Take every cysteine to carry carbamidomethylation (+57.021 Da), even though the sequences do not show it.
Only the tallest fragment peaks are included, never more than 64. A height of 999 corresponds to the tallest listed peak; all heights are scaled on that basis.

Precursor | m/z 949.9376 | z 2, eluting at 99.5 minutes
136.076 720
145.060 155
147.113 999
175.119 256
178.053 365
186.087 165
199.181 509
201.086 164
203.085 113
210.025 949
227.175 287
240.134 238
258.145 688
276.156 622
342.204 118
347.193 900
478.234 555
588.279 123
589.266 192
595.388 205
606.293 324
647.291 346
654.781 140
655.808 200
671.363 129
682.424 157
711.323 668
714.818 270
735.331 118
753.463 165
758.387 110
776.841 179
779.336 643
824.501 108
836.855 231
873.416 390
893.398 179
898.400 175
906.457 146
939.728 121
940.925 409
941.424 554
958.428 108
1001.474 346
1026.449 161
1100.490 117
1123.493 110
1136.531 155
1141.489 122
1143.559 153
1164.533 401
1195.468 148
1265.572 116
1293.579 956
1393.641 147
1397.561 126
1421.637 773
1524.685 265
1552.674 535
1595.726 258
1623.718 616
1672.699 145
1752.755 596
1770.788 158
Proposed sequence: ILN[Deamidated]EMRDQYEQMAEK (prob. 99%)
Elemental formula: C79H127N21O29S2 | Monoisotopic mass: 1897.8550 Da | Mass error: +3.0 ppm | Explained intensity: 77% | Cleavages seen: 13 of 14 | From protein: Keratin, type I cytoskeletal 16 (KRT16, P08779) | Protein's organism: Homo sapiens | Precursor neutral mass: 1897.861 Da
Fragment annotation: 136.076 Imm-Y, 147.113 y1, 199.181 a2, 201.086 internal AE, 203.085 internal MA, 227.175 b2, 258.145 y2-H2O, 276.156 y2, 342.204 b3, 347.193 y3, 478.234 y4, 588.279 y5-H2O, 589.266 y5-NH3, 606.293 y5, 647.291 b10²⁺, 711.323 b11²⁺, 714.818 y11²⁺, 735.331 y6, 758.387 b6, 776.841 b12²⁺, 779.336 y12²⁺, 836.855 y13²⁺, 873.416 b7, 893.398 y14²⁺, 898.400 y7, 940.925 precursor-H2O²⁺, 941.424 precursor-NH3²⁺, 1001.474 b8, 1026.449 y8, 1141.489 y9, 1164.533 b9, 1293.579 b10, 1393.641 a11, 1421.637 b11, 1524.685 a12, 1552.674 b12, 1595.726 a13, 1623.718 b13, 1672.699 y13, 1752.755 b14

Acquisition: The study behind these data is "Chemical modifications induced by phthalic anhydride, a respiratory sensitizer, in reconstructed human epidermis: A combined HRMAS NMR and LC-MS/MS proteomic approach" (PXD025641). Organism of origin: Homo sapiens. Proteolysis was carried out with trypsin. Spectrometer: Q Exactive HF.